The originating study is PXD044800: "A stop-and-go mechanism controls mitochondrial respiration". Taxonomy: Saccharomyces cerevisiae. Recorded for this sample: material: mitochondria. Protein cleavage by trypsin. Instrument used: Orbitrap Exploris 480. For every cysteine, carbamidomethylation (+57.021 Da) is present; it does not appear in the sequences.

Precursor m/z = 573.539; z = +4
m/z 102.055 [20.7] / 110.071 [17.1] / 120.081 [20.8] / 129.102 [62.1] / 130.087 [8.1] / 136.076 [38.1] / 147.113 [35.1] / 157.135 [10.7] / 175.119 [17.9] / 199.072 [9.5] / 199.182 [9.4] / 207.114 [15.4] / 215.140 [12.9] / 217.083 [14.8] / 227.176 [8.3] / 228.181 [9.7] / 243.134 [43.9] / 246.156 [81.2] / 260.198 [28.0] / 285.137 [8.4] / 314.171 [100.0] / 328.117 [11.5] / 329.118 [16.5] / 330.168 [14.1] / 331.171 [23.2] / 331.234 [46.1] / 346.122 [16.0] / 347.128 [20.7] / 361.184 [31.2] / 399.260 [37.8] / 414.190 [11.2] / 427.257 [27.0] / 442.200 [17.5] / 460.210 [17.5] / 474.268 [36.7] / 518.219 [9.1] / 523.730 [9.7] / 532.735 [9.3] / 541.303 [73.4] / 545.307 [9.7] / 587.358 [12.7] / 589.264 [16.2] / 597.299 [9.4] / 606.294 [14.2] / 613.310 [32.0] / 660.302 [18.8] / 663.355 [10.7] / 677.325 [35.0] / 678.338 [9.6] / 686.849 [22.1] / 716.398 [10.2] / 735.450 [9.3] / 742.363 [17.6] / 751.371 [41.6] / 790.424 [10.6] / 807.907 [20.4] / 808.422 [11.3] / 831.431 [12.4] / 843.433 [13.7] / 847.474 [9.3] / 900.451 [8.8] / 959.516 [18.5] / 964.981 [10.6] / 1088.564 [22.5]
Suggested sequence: KAYENAIEFHEKDELLDAR - high, 99%
Backbone bonds with an ion: 16 of 18; From protein: PUP1 protein homolog (YIL077C, P40508); Position in protein: 31-49
Annotated peaks:
175.119 y1
246.156 y2
361.184 y3
474.268 y4
587.358 y5
716.398 y6
831.431 y7
959.516 y8
1088.564 y9
613.310 y10 2+
686.849 y11 2+
751.371 y12 2+
807.907 y13 2+
843.433 y14 2+
900.451 y15 2+
964.981 y16 2+
606.294 b5
677.325 b6
790.424 b7
678.338 y11-NH3 2+
742.363 y12-H2O 2+
589.264 b5-NH3
660.302 b6-NH3
199.182 internal-LL-CO
215.140 internal-IE-CO
227.176 internal-LL
243.134 internal-IE
285.137 internal-FH
314.171 internal-AIE
102.055 imm E
110.071 imm H
120.081 imm F
136.076 imm Y